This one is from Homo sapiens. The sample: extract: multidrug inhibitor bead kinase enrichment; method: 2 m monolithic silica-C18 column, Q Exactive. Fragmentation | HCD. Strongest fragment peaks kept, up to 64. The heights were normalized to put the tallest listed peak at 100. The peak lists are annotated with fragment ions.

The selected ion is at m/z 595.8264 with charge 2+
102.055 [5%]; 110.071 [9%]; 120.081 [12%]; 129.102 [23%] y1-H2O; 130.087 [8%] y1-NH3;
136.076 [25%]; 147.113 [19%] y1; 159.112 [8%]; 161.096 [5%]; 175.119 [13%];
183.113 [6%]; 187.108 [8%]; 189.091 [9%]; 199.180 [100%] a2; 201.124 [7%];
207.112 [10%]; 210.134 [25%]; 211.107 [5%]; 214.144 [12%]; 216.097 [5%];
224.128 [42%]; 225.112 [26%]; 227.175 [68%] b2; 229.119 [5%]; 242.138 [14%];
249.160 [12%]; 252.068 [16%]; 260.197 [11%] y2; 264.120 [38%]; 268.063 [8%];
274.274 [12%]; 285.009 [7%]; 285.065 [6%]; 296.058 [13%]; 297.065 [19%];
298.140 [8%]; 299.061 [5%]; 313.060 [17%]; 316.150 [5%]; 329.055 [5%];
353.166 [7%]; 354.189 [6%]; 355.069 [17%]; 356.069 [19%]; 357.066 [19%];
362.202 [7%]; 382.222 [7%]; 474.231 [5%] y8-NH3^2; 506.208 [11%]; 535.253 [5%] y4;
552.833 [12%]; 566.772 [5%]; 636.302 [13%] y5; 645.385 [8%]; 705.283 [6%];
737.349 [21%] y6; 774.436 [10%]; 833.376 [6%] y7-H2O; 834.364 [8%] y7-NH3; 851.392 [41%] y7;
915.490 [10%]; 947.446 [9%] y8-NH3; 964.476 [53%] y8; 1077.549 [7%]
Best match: LLINTTC[Carbamidomethyl]DLK
Estimated probability: 50%
Not ruled out: LLLNTTC[Carbamidomethyl]DLK (50%)
I/L variants: identical fragment masses.
Neutral mass: 1189.638 Da